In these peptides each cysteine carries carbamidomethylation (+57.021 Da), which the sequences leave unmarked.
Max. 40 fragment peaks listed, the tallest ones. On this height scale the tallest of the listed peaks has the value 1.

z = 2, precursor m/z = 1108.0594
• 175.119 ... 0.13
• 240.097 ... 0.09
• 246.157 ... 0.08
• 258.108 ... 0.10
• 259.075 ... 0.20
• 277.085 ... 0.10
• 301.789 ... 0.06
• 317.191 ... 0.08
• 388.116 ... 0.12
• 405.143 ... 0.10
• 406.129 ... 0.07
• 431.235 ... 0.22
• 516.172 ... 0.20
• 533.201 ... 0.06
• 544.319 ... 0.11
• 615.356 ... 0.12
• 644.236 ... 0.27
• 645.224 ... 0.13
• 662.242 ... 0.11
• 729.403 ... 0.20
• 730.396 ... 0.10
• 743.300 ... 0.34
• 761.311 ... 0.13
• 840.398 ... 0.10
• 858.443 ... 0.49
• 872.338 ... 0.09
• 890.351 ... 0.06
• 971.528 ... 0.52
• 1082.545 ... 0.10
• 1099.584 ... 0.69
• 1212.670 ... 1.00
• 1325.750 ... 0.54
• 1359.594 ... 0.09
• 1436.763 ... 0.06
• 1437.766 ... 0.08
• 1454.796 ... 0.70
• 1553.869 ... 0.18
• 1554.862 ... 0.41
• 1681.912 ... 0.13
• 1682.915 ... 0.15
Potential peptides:
- EM(ox)EQQVEILQLENALNAAR, probability 99%
Backbone bonds with an ion: 17 of 18
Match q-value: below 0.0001
Protein match: Cytoskeleton assembly control protein SLA2 (SMACR_05400, A0A8S8ZMF4)
Protein positions: 1019-1037
Species: Sordaria macrospora
Measured neutral mass: 2214.104 Da
Residues whose order the peaks leave open: E1-M2
Fragment ions: 175.119 y1 | 240.097 int EQ-H2O | 246.157 y2 | 258.108 int EQ | 259.075 b2-H2O | 277.085 b2 | 317.191 y3 | 388.116 b3-H2O | 405.143 int M(ox)EQ | 406.129 b3 | 431.235 y4 | 516.172 b4-H2O | 533.201 int M(ox)EQQ | 544.319 y5 | 615.356 y6 | 644.236 b5-H2O | 645.224 b5-NH3 | 662.242 b5 | 729.403 y7 | 743.300 b6-H2O | 761.311 b6 | 858.443 y8 | 872.338 b7-H2O | 890.351 b7 | 971.528 y9 | 1082.545 y10-NH3 | 1099.584 y10 | 1212.670 y11 | 1325.750 y12 | 1436.763 y13-H2O | 1437.766 y13-NH3 | 1454.796 y13 | 1553.869 y14 | 1681.912 y15 | 1682.915 y15 isotope

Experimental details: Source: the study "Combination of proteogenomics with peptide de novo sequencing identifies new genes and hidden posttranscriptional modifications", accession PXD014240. The sample was prepared from Sordaria macrospora. Recorded for this sample: strain: R19027 (wild type); genotype: wild type; genome: PRJNA391581; material: mycelium; time: 7 days; medium: BMM liquid medium; method: trypsin digestion, pH 8. Cleavage enzyme: trypsin.